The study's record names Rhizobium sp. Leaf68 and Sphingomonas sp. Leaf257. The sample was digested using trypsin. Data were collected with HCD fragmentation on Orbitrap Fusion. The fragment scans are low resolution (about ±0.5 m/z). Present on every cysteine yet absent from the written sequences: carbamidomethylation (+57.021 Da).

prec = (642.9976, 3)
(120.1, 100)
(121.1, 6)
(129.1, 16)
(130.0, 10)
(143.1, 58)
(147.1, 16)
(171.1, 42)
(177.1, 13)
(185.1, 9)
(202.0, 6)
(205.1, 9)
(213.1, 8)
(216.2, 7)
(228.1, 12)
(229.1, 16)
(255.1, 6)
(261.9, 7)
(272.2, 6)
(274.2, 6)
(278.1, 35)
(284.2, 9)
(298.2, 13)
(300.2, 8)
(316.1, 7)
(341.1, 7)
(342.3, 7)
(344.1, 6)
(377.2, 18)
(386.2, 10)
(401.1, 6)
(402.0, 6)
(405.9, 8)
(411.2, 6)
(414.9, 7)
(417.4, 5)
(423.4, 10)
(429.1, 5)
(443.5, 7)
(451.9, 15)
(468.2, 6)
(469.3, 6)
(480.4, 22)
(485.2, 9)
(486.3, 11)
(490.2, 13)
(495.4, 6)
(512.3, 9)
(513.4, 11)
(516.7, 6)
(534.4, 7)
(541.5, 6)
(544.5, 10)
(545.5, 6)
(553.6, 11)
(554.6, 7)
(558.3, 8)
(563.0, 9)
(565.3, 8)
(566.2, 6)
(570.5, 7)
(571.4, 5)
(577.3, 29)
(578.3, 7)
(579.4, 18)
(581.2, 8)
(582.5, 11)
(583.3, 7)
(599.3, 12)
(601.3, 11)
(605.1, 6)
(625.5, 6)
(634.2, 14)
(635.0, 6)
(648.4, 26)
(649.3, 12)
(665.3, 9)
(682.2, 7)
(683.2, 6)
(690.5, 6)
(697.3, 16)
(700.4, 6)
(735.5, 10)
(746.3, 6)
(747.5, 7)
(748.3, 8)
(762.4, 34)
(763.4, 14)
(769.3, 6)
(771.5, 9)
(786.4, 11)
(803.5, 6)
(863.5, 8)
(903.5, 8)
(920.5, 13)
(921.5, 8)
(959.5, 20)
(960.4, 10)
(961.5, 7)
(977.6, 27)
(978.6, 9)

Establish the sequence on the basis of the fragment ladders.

Given a precursor m/z of 642.9976 and a charge of 3+, the neutral mass equals 1925.971 Da.

y series from the C-terminal end, starting value H2O + H+ (19.018):
y1 147.1: +128.1 = K/Q
y2 278.1: +131.0 = M
y3 377.2: +99.1 = V
y4 490.2: +113.0 = L/I
y5 577.3: +87.1 = S
y6 648.4: +71.1 = A
y7 762.4: +114.0 = N
y8 863.5: +101.1 = T
y9 920.5: +57.0 = G
y10 977.6: +57.1 = G
Going from the last y ion to the whole peptide (MH+): 949.4 = a stretch that the mass alone does not identify

b-ion ladder, read starting at the N-terminus, from a single proton (1.007):
b2 171.1: +170.1 = possibly A + V, or G + L/I (order not shown)
b3 284.2: +113.1 = L/I
b5 512.3: +228.1 = possibly D + L/I, or E + V, or M + P, or N + N (order not shown)
b6 599.3: +87.0 = S
b7 746.3: +147.0 = F
b8 803.5: +57.2 = G

Across the two ladders, b 803.5 to the complement of y 977.6: 146.9 = F

Reading, N- to C-terminus: <170.1>L<228.1>SFGFGGTNASLVM(K/Q) (unresolved stretches are given as masses). L is written for L/I.

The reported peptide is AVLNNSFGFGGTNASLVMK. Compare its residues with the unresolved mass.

170.1 = AV (calculated 170.106)
228.1 = NN (calculated 228.086)
Whole peptide: calculated 1925.967 Da, measured 1925.971.

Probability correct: 0.99
Annotated peaks:
y1 +K: 147.1
y2 +M: 278.1
y3 +V: 377.2
y4 +L: 490.2
y5 +S: 577.3
y6 +A: 648.4
y7 +N: 762.4
y8 +T: 863.5
y9 +G: 920.5
y10 +G: 977.6
y11^2+ +F: 563.0
y13^2+ +FG: 665.3
b2 +AV: 171.1
b3 +L: 284.2
b5 +NN: 512.3
b6 +S: 599.3
b7 +F: 746.3
b8 +G: 803.5
y1-H2O: 129.1
y9-H2O^2+: 451.9
y10-H2O: 959.5
b8-NH3: 786.4
a2: 143.1
immonium F: 120.1
y5 13C: 578.3
y6 13C: 649.3
y7 13C: 763.4
y9 13C: 921.5
y10-H2O 13C: 960.4
y10 13C: 978.6